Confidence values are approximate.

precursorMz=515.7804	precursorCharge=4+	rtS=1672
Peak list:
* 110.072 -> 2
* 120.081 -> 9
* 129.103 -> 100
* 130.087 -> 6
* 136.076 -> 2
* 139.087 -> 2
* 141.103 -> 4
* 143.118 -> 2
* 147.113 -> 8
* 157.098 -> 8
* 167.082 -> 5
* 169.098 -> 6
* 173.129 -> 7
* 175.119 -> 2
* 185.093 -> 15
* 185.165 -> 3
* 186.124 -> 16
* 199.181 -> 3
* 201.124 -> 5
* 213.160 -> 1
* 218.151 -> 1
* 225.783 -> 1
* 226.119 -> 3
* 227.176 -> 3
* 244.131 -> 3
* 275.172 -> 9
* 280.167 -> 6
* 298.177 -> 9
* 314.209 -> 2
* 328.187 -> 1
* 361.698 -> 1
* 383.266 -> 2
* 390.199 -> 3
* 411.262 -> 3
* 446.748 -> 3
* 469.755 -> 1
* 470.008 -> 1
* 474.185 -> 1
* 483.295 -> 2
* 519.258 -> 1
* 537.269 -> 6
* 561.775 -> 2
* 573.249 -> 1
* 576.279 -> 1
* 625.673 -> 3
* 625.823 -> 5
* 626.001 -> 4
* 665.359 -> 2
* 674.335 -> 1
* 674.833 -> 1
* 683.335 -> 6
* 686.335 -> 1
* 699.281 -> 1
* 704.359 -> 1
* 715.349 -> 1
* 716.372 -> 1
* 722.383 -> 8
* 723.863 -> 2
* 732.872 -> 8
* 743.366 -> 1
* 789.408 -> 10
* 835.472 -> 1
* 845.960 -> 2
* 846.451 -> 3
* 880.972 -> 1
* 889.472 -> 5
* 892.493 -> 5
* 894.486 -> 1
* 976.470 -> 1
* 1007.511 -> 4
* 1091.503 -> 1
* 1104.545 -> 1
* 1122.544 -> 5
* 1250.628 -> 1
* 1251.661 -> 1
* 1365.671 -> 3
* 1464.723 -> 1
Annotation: 147.113 y(1); 218.151 y(2); 275.172 y(3); 390.199 y(4); 537.269 y(5); 665.359 y(6); 722.383 y(7); 361.698 y(7)^2; 835.472 y(8); 892.493 y(9); 446.748 y(9)^2; 1007.511 y(10); 1122.544 y(11); 561.775 y(11)^2; 1250.628 y(12); 625.823 y(12)^2; 1365.671 y(13); 683.335 y(13)^2; 1464.723 y(14); 732.872 y(14)^2; 789.408 y(15)^2; 845.960 y(16)^2; 889.472 y(17)^2; 625.673 y(18)^3; 186.124 b(2); 483.295 b(5); 129.103 y(1)-H2O; 130.087 y(1)-NH3; 201.124 y(2)-NH3; 519.258 y(5)-H2O; 1104.545 y(11)-H2O; 674.335 y(13)-H2O^2; 674.833 y(13)-NH3^2; 723.863 y(14)-H2O^2; 880.972 y(17)-NH3^2; 169.098 b(2)-NH3; 157.098 internal PS-CO; 167.082 internal PS-H2O; 185.093 internal PS; 185.165 internal IV-CO; 199.181 internal II-CO; 213.160 internal IV; 227.176 internal II; 244.131 internal DK; 280.167 internal PSI-H2O; 298.177 internal PSI; 314.209 internal SII; 328.187 internal IVD; 411.262 internal PSII; 474.185 internal DKDD; 120.081 F immonium; 626.001 y(18)^3 13C
Best hit: GKPSIIVDKDDGLGKFDGAK
Certainty: confident
Other contenders: none in contention
Modified residues: none; Chemical formula: C91H150N24O30; Monoisotopic mass: 2059.0950 Da; Precursor mass error: -1.2 ppm; Matched intensity: 88%; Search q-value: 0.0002; Observed mass: 2059.092 Da

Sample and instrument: Digest: trypsin. Fragmentation mode: HCD.